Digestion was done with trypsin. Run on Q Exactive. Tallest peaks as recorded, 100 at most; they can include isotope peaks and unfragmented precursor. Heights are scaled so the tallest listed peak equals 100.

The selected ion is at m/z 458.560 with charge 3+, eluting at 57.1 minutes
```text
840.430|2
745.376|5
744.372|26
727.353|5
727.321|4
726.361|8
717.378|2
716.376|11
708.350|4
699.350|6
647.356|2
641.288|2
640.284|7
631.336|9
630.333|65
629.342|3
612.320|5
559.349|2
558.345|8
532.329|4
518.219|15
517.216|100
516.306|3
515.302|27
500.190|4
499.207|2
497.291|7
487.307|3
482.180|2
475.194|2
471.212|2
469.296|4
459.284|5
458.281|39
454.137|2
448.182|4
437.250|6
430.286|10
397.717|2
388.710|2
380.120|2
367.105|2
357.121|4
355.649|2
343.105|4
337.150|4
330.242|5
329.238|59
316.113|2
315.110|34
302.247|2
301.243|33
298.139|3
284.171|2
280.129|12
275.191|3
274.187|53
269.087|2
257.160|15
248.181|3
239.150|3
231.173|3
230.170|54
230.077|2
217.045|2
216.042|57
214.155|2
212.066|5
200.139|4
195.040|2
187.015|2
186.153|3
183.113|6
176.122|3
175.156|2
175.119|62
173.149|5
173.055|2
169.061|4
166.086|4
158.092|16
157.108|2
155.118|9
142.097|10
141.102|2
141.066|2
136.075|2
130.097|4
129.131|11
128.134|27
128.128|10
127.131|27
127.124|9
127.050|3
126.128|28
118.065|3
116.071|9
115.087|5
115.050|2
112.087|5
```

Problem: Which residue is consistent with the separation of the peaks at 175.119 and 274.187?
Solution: The gap is 99.068, which matches valine (V), residue mass 99.068.

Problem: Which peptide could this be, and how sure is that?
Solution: [TMT6plex]-VEGDNIY[Phospho]VR
Estimated confidence: 0.99

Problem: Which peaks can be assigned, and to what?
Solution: R-NH3 immonium 112.087; tag reporter 126.128; tag reporter 127.124; tag reporter 127.131; tag reporter 128.128; tag reporter 128.134; tag reporter 129.131; Y immonium 136.075; y1-H2O 157.108; y1-NH3 158.092; int(GD) 173.055; y1 175.119; y1 isotope 176.122; Y(ph) immonium 216.042; Y(ph) immonium isotope 217.045; int(DN) 230.077; tag ion 230.170; tag ion isotope 231.173; y2-NH3 257.160; y2 274.187; y2 isotope 275.191; a1 301.243; a1 isotope 302.247; int(Y[Phospho]V-CO) 315.110; int(Y[Phospho]V-CO) isotope 316.113; b1 329.238; b1 isotope 330.242; int(Y[Phospho]V) 343.105; int(IY[Phospho]) 357.121; a2 430.286; a3 487.307; b3-H2O 497.291; y3-H2O 499.207; y3-NH3 500.190; b3 515.302; b3 isotope 516.306; y3 517.216; y3 isotope 518.219; b4-H2O 612.320; b4 630.333; b4 isotope 631.336; a5 716.376; a5 isotope 717.378; b5-H2O 726.361; y5-NH3 727.321; b5 744.372; b5 isotope 745.376; b6-NH3 840.430

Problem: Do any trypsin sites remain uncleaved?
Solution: The peptide contains none.